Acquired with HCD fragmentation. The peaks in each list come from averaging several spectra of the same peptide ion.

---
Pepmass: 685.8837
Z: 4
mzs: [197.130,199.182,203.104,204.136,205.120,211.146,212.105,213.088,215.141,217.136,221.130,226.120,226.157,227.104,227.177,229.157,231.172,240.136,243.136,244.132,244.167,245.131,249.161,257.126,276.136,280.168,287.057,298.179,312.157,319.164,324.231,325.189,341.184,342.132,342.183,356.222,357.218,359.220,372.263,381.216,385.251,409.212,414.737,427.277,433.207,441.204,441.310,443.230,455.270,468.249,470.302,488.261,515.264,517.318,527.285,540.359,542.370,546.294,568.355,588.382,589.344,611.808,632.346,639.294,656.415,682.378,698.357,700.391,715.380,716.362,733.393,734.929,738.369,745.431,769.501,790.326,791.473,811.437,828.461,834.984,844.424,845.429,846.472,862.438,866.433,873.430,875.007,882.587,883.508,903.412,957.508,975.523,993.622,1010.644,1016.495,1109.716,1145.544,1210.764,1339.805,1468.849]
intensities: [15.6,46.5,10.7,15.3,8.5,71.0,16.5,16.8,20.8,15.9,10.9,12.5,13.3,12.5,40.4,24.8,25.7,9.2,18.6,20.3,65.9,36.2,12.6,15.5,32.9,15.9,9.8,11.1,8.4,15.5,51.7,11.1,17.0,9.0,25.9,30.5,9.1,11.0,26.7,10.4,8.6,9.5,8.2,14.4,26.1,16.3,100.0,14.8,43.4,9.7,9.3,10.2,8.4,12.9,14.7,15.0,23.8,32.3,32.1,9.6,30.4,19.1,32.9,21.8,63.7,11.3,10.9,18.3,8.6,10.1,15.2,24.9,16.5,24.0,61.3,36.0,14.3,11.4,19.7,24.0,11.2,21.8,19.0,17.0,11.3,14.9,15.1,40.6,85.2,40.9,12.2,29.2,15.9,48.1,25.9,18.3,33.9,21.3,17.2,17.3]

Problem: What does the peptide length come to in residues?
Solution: 24 residues long.

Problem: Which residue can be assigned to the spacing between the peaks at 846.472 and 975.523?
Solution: The observed gap, 129.051, agrees with the residue mass of glutamate (E), 129.043.

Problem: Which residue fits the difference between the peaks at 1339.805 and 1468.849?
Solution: The match is glutamate (E): gap 129.044, residue mass 129.043.

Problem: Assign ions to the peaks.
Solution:
244.17 y(2)
372.26 y(3)
542.37 y(5)
656.42 y(6)
769.50 y(7)
385.25 y(7)²⁺
882.59 y(8)
1010.64 y(9)
1109.72 y(10)
1210.76 y(11)
1339.81 y(12)
1468.85 y(13)
734.93 y(13)²⁺
791.47 y(14)²⁺
834.98 y(15)²⁺
883.51 y(16)²⁺
589.34 y(16)³⁺
276.14 b(2)
517.32 b(4)
632.35 b(5)
745.43 b(6)
846.47 b(7)
975.52 b(8)
488.26 b(8)²⁺
226.16 y(2)-H2O
993.62 y(9)-NH3
875.01 y(16)-NH3²⁺
828.46 b(7)-H2O
414.74 b(7)-H2O²⁺
957.51 b(8)-H2O
280.17 internal PSI-H2O
298.18 internal PSI
357.22 internal KID
470.30 internal KIDI

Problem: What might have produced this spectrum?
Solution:
1. FQKIDITEPSIEETVQIINGLKPK: 0.99

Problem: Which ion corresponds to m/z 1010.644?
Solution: Ion: y(9). m/z: 1010.644. Corresponds to the last 9 residues (QIINGLKPK), charge 1+.

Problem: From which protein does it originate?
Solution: ATP-dependent Clp protease ATP-binding subunit ClpA (clpA, P0ABH9), residues 341 to 364.

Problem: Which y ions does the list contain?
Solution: y2, y3, y5, y6, y7, y8, y9, y10, y11, y12, y13, y14, y15 and y16.

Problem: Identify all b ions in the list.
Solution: b2, b4, b5, b6, b7 and b8.